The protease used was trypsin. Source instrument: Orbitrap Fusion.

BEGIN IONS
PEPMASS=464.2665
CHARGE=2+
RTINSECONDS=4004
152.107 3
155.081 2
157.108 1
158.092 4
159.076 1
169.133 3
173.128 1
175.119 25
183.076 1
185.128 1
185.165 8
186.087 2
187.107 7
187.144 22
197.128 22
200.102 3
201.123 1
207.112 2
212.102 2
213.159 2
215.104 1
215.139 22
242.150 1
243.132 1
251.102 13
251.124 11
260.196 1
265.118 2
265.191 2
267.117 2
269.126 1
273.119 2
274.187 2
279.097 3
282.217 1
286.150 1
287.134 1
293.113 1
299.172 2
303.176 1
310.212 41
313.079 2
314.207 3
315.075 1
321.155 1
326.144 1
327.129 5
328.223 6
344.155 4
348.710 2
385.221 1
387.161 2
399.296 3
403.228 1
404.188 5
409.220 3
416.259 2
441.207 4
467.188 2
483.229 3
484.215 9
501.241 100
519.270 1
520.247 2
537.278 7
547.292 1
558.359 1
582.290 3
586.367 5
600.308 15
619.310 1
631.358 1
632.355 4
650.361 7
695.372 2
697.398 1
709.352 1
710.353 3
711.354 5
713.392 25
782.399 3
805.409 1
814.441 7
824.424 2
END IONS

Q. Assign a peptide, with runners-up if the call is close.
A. LTLVPGGDR [firm, 99%]

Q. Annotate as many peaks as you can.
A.
155.08,PG internal
157.11,y_1-H2O
158.09,y_1-NH3
175.12,y_1
185.17,LV-CO internal
187.14,a_2
197.13,b_2-H2O
212.10,PGG internal
213.16,LV internal
215.14,b_2
251.12,y_5++
273.12,y_2-NH3
310.21,b_3-H2O
314.21,TLV internal
327.13,PGGD internal
328.22,b_3
387.16,y_4-NH3
404.19,y_4
483.23,y_5-H2O
484.22,y_5-NH3
501.24,y_5
600.31,y_6
713.39,y_7
814.44,y_8

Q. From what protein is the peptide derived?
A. L-threonine aldolase, low-specificity, putative (SPO3156, Q5LNP7, Ruegeria pomeroyi), residues 103 to 111.

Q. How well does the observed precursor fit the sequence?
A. Taking 464.2665 as the calculated m/z, the error equals -0.1 ppm.